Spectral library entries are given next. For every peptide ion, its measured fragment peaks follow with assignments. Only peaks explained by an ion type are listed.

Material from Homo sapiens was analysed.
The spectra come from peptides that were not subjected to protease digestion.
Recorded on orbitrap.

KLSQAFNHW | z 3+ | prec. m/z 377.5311
84.081 64 imm. K-NH3
86.097 100 imm. L/I
101.072 7 imm. Q
110.072 34 imm. H
120.081 100 imm. F
242.186 11 b2+
252.110 28 internal NH
329.220 9 b3+
342.157 27 y2+
399.180 14 internal FNH
439.174 18 y3-NH3+
440.251 19 b4-NH3+
456.200 27 y3+
457.278 7 b4+
511.291 11 b5-NH3+
528.312 11 b5+
586.245 12 y4-NH3+
603.267 23 y4+
Assignment confidence: near certain, 99%